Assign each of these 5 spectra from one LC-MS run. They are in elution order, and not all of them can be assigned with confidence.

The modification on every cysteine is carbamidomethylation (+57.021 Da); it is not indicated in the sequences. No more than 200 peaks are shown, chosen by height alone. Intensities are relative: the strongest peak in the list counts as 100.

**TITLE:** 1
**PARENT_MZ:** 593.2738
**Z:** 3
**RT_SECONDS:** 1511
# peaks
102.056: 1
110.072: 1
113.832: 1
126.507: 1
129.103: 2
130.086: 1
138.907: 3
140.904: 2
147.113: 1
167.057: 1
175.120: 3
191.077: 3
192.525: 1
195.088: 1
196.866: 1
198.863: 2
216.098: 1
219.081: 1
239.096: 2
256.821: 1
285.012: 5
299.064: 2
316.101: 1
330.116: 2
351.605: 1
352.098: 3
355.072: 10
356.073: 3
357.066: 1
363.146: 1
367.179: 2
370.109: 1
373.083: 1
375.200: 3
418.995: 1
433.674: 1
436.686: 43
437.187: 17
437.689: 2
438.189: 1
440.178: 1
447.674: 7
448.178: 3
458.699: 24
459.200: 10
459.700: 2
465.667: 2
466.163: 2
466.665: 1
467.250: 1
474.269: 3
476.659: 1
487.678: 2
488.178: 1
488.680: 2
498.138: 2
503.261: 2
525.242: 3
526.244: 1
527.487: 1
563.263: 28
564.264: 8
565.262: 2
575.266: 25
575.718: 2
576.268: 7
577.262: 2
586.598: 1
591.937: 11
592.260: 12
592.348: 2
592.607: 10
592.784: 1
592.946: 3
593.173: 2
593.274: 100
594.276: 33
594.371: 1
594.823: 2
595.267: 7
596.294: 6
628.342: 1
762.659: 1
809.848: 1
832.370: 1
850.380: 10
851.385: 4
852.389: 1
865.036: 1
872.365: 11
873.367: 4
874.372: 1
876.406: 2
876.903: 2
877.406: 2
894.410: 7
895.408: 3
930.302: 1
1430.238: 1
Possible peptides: no reliable match

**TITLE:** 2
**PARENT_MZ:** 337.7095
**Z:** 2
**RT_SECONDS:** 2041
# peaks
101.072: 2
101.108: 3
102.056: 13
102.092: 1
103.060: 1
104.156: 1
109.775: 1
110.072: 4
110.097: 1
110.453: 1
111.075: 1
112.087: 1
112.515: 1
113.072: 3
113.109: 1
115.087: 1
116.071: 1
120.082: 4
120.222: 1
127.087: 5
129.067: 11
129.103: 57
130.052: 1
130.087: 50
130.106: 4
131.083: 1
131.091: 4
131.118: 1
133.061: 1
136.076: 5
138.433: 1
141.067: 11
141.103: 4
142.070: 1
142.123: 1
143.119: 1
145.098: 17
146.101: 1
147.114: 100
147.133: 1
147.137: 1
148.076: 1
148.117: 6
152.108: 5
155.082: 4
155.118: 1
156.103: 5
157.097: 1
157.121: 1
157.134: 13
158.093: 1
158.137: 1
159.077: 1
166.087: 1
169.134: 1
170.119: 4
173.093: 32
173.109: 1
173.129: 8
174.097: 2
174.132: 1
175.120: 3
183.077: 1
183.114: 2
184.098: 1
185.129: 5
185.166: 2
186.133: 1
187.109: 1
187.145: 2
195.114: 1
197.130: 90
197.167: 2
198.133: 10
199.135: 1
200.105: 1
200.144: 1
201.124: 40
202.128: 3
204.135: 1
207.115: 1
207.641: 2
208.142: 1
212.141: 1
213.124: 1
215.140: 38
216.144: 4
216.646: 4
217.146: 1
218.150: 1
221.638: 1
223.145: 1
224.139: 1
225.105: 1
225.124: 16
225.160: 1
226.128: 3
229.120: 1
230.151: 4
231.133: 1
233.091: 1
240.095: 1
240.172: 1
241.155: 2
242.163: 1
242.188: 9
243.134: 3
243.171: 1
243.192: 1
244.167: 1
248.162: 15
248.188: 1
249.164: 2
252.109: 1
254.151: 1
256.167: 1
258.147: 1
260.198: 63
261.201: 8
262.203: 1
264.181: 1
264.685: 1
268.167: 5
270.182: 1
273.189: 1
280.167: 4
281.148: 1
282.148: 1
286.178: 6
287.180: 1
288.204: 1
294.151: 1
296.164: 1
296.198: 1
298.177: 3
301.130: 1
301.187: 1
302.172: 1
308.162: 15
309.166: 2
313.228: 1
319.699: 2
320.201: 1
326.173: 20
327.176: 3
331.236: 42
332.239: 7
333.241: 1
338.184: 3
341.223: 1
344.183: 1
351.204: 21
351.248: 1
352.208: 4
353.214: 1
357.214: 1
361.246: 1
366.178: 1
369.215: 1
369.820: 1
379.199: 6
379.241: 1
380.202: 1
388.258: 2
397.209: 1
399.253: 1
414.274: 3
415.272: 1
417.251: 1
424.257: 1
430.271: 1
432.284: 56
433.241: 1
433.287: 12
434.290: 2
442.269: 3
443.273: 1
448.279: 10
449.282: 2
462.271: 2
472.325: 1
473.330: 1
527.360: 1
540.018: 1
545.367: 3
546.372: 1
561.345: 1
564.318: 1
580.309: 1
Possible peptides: unidentified

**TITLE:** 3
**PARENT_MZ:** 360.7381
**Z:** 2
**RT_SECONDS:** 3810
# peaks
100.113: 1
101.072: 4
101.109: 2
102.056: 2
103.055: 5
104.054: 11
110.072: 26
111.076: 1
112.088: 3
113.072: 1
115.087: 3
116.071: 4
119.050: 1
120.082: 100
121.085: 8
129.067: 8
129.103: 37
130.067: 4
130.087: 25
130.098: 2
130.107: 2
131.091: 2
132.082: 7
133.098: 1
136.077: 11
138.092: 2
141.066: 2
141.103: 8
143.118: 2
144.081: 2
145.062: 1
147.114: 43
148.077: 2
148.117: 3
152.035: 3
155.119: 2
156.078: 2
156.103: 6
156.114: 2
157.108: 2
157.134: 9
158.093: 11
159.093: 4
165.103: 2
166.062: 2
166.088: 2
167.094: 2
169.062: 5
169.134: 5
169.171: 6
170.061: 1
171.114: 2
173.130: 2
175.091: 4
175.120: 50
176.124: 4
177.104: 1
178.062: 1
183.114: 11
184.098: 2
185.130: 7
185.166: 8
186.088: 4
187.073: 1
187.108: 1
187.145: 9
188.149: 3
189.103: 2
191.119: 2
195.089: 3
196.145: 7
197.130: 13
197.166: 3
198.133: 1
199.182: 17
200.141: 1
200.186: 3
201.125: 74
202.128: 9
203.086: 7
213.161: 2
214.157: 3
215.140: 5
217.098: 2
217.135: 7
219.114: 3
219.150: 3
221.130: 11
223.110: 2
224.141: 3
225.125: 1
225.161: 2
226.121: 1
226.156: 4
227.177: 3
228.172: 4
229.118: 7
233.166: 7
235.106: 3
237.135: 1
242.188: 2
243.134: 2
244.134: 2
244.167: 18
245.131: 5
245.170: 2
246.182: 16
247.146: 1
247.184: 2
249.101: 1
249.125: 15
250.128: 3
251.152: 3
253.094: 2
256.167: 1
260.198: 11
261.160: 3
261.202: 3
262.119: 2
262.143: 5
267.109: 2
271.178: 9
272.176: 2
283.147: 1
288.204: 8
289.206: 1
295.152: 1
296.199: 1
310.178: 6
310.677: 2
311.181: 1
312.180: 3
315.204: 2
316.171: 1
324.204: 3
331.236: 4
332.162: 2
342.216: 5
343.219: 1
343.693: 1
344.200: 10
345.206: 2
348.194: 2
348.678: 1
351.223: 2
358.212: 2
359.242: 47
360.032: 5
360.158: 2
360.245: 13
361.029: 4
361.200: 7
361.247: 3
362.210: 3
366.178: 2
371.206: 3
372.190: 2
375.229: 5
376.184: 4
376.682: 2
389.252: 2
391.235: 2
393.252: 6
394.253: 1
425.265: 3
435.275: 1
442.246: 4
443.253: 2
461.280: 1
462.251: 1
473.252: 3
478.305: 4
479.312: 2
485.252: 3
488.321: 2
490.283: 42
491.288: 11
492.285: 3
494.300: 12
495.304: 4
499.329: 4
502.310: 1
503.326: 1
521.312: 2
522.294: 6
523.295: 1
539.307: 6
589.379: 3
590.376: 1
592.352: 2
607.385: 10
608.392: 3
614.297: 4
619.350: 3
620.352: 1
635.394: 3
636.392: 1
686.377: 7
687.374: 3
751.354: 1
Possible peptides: not identified

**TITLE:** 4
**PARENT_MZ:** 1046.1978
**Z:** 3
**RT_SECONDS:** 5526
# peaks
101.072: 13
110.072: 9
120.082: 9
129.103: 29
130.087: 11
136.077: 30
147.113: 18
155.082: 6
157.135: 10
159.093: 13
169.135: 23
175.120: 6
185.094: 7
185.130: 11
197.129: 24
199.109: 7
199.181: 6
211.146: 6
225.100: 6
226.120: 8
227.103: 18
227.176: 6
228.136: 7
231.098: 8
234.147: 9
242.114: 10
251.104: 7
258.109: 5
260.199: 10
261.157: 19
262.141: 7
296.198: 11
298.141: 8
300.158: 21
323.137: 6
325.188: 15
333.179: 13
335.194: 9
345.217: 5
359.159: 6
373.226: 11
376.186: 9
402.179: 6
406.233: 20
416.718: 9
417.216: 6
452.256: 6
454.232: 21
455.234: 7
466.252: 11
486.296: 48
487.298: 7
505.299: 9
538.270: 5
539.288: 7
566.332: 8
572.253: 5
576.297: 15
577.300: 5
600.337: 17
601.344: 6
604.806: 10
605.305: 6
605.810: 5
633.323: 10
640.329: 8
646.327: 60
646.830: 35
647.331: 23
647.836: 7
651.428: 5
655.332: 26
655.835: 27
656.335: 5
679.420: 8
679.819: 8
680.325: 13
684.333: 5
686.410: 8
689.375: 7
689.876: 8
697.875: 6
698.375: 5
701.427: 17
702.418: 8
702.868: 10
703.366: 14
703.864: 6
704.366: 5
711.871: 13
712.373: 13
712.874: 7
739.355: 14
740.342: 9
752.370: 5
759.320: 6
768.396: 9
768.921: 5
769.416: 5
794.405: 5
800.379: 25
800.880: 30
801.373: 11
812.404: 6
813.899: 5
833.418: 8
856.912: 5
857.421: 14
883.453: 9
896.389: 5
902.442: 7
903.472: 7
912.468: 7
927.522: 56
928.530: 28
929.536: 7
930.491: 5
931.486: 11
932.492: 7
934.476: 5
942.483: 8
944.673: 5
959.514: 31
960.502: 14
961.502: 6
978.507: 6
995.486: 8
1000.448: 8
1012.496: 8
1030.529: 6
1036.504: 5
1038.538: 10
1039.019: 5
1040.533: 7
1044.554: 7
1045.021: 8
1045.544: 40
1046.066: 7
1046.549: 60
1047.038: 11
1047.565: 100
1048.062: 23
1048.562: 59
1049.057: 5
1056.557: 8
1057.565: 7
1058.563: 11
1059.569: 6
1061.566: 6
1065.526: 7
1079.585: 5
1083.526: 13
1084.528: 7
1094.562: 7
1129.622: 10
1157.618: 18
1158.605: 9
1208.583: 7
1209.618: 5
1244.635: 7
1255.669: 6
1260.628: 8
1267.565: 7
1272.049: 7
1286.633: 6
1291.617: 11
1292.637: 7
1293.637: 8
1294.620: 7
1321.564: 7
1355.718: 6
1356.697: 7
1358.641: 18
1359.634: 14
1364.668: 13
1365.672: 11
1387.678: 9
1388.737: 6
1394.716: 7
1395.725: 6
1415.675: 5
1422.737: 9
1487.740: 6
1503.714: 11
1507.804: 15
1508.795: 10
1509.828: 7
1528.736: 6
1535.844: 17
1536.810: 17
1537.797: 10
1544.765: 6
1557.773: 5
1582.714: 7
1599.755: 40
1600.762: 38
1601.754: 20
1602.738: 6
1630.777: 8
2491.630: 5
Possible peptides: unassigned
Part of the spectrum fits: AEPVVDQTTAAPIPVQETETEPEPVVATSK/3 at m/z 1045.20, with 147.113 (y1); 234.147 (y2); 298.141 (b3); 335.194 (y3); 406.233 (y4); 505.299 (y5); 1012.496 (b10); 1056.557 (y10); 1083.526 (b11)

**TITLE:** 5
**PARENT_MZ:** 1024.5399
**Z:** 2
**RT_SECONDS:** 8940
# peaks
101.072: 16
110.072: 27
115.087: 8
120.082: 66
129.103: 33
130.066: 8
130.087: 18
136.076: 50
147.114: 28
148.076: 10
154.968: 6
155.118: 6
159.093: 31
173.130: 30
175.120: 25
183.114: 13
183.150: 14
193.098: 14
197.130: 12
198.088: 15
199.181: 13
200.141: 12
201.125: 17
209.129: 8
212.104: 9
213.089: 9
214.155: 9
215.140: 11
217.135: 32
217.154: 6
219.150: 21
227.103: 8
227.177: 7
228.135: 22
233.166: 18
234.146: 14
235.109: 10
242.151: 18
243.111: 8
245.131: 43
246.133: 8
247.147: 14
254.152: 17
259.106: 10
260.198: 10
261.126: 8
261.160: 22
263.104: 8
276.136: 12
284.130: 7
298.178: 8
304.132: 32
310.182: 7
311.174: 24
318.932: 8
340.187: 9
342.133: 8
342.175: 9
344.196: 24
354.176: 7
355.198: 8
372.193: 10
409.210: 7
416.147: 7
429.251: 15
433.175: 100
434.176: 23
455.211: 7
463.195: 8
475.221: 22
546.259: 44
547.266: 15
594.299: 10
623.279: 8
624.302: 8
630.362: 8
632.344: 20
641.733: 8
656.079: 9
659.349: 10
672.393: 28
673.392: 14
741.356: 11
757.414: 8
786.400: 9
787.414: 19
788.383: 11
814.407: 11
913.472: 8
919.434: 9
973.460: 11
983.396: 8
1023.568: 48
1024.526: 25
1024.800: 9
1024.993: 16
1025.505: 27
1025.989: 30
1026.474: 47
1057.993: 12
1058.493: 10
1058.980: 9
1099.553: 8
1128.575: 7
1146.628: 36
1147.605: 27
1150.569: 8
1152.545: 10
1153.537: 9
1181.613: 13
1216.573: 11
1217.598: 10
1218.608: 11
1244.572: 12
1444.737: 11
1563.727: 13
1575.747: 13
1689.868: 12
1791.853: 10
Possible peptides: no reliable match

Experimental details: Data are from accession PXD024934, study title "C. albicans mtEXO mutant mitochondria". The biological source of the sample is Candida albicans. Recorded for this sample: material: isolated mitochondria; extract: FASP trypsin digest. Proteolysis: trypsin. Acquisition details: instrument LTQ Orbitrap Elite, fragmentation HCD.